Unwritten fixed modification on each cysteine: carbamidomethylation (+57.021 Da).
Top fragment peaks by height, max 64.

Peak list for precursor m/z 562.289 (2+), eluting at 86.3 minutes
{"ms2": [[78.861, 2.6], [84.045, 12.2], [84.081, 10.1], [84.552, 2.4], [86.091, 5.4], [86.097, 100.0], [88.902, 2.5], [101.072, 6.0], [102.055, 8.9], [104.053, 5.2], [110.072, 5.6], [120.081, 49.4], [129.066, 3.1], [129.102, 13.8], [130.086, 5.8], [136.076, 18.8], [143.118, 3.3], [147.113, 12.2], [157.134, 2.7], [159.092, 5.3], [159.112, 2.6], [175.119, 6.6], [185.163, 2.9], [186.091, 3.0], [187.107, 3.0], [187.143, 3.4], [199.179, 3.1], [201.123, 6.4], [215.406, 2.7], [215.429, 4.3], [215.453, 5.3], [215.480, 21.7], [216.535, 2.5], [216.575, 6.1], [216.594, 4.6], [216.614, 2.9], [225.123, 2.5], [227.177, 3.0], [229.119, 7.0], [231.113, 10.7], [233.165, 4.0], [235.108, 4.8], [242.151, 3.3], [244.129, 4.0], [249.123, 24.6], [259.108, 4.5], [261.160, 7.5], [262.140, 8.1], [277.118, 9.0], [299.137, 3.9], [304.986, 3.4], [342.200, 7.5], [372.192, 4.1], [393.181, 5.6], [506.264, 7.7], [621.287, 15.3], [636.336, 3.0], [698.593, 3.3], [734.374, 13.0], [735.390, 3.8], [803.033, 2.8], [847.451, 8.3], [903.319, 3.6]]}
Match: EFLLDLMDK
Estimated confidence: high
Mods: none
Cleavages seen: 7 of 8
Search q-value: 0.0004
Observed mass: 1122.563 Da
Marked peaks: y1 = 147.113 | y2 = 262.140 | y3 = 393.181 | y4 = 506.264 | y5 = 621.287 | y6 = 734.374 | y7 = 847.451 | b2 = 277.118 | y1-H2O = 129.102 | y1-NH3 = 130.086 | y2-H2O = 244.129 | b2-H2O = 259.108 | b3-H2O = 372.192 | a1 = 102.055 | a2 = 249.123 | LL-CO internal = 199.179 | LD-CO internal = 201.123 | LL internal = 227.177 | LD internal = 229.119 | FL-CO internal = 233.165 | FL internal = 261.160 | LLD internal = 342.200 | Imm-E-H2O = 84.045 | Imm-K-NH3 = 84.081 | Imm-L/I = 86.097 | Imm-M = 104.053 | Imm-F = 120.081

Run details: For digestion, trypsin was used. Instrument used: Q Exactive HF-X. Fragmentation used: HCD.